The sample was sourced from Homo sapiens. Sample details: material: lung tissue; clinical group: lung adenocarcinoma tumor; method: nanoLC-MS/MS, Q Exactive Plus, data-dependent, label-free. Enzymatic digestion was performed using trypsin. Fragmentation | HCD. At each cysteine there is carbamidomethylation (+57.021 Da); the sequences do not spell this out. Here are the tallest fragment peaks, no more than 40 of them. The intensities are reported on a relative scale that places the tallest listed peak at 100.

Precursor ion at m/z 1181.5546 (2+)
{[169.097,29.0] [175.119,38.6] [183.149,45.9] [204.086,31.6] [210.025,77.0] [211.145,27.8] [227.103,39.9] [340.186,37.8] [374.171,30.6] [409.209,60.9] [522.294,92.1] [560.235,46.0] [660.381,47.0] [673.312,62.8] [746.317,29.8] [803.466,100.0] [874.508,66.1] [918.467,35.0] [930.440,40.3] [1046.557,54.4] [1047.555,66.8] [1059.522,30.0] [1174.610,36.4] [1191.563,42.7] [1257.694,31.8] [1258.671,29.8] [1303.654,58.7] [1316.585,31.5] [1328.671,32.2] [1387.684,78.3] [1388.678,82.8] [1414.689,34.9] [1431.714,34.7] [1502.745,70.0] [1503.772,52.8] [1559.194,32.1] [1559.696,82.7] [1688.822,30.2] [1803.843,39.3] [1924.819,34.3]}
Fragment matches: 409.209 y3, 522.294 y4, 803.466 y7, 874.508 y8, 1046.557 y10, 1174.610 y11, 1303.654 y12, 1431.714 y13, 1502.745 y14, 1688.822 y15, 1803.843 y16, 211.145 b2, 340.186 b3, 673.312 b6, 930.440 b8, 1414.689 y13-NH3, 183.149 a2, 169.097 internal-AP, 227.103 internal-PE, 374.171 internal-PEF, 560.235 internal-PEFAD, 746.317 internal-PEFADW, 1047.555 y10 isotope
Putative peptide: LPEFADWAQEQGDAPAILFDK with an M+1 precursor
Assignment confidence: 90%
Other possibilities: none close
Elemental formula: C109H157N25O34
Cleavages seen: 13 of 20
Species: Homo sapiens